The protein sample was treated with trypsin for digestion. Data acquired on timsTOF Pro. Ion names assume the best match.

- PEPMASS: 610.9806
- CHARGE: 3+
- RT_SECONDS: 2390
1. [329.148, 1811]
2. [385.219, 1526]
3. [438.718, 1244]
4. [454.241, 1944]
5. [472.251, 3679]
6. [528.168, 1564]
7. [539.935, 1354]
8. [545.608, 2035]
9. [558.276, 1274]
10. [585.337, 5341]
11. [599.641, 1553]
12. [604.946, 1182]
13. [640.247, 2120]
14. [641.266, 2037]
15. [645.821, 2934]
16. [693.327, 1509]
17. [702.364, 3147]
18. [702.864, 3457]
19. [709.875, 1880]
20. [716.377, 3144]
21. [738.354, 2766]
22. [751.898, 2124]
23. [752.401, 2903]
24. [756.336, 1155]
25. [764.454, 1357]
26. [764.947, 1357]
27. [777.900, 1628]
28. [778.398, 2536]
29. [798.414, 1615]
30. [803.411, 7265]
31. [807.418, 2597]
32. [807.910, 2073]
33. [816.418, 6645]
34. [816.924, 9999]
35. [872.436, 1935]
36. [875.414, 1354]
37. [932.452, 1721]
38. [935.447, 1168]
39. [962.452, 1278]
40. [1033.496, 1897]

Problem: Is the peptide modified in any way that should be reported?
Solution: No modifications to list.

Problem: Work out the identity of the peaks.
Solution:
b3	329.148
y3	385.219
y4-H2O	454.241
y4	472.251
y5	585.337
y11++	645.821
y12++	702.364
y12++ M+1	702.864
y6	716.377
y13++	751.898
y13++ M+1	752.401
y7	803.411
y14-H2O++	807.418
y14-NH3++	807.910
y14++	816.418
y14++ M+1	816.924
y8	932.452
y9	1033.496

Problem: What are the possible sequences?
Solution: AQEVLKETESMISHTK
Assignment confidence: almost certain, 99%

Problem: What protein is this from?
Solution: Tubulin-specific chaperone A (EDS130_LOCUS14463, A0A815KAR2, Adineta ricciae), residues 52 to 67; number of other genes with the same peptide: 1.

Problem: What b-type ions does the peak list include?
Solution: b3.

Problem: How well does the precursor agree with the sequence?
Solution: Calculation gives m/z 610.9804, hence an error of +0.4 ppm.

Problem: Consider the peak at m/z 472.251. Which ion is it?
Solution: The ion y4 gives the peak at m/z 472.251; it corresponds to the last 4 residues (SHTK), charge 1+.